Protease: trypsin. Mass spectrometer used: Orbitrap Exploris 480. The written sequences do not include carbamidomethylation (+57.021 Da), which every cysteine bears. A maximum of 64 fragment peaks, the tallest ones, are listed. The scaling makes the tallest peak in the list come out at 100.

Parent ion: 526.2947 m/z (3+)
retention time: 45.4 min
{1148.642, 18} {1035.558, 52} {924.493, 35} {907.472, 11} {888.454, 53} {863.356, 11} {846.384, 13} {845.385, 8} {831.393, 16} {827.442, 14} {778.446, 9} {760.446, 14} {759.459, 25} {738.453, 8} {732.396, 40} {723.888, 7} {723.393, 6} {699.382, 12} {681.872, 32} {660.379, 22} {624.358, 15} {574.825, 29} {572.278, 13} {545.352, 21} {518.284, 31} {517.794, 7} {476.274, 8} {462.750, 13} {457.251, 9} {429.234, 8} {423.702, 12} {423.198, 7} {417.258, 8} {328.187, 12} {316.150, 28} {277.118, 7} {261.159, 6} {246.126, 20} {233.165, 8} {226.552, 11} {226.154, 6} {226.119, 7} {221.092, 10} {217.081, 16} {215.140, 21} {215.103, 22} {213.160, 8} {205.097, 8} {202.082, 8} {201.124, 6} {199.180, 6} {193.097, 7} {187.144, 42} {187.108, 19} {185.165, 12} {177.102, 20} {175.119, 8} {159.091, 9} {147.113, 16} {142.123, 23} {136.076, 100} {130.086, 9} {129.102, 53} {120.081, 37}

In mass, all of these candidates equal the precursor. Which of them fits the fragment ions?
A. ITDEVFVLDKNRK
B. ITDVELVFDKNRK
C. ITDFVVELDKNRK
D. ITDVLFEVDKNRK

Answer: D

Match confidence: 99%
Interpreted peaks: 147.113 is y1 | 417.258 is y3 | 545.352 is y4 | 660.379 is y5 | 1035.558 is y8 | 518.284 is y8++ | 1148.642 is y9 | 574.825 is y9++ | 624.358 is y10++ | 681.872 is y11++ | 732.396 is y12++ | 215.140 is b2 | 429.234 is b4 | 129.102 is y1-H2O | 130.086 is y1-NH3 | 723.393 is y12-H2O++ | 723.888 is y12-NH3++ | 187.144 is a2 | 316.150 is int TDV | 328.187 is int DVL | 120.081 is imm(F)